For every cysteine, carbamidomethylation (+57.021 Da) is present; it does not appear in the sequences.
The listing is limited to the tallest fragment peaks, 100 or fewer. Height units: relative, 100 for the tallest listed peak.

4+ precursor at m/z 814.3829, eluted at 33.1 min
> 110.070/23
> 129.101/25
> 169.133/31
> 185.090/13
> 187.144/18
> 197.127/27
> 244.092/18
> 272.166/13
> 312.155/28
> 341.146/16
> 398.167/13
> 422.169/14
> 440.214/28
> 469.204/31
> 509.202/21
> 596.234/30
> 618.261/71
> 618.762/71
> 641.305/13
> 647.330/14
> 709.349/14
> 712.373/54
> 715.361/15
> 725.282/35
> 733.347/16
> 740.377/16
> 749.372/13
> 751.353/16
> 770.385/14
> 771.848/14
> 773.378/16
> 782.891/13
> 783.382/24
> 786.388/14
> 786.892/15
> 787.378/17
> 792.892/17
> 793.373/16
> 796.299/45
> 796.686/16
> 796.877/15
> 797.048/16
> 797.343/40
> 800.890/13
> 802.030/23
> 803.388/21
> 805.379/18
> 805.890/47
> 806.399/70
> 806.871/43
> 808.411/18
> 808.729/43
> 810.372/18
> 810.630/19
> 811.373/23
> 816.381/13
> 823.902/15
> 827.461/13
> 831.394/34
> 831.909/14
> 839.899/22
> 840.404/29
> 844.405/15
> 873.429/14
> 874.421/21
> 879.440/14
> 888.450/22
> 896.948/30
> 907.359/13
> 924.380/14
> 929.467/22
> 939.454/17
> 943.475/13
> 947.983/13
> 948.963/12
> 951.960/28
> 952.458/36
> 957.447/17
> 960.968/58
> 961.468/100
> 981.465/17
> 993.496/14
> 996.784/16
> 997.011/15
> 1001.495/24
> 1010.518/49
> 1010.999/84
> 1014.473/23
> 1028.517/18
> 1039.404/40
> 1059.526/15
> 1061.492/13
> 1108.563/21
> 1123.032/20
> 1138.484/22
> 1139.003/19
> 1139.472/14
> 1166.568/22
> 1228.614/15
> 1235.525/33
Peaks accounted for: 110.070 (H immonium), 129.101 (y1-H2O), 312.155 (internal PVD), 341.146 (b3-H2O), 398.167 (b4-H2O), 422.169 (y3), 440.214 (internal PVDQ), 469.204 (b5-H2O), 509.202 (y4), 596.234 (y5), 618.261 (y11²⁺), 618.762 (y11²⁺ iso1), 725.282 (y6), 796.299 (y7), 831.394 (b15-NH3²⁺), 839.899 (b15²⁺), 840.404 (b15²⁺ iso1), 907.359 (y8-NH3), 924.380 (y8), 951.960 (b17-H2O²⁺), 952.458 (b17-NH3²⁺), 960.968 (b17²⁺), 961.468 (b17²⁺ iso1), 1001.495 (b18-H2O²⁺), 1010.518 (b18²⁺), 1039.404 (y9), 1108.563 (b20²⁺), 1138.484 (y10), 1235.525 (y11)
Assignment: ETQGALDVKEEHNVQLEVPVDQAESSCDK
Chance of being right: 90%
Modifications: only the fixed ones
Share of listed intensity explained: 40%
Neutral mass: 3253.502 Da
Stretches of unproven order: E1-Q15, L16-E17, C27-K29

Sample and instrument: Conditions of this sample: run type: standard. The experiment used HCD for fragmentation. No biological sample was used; the peptides were synthesised.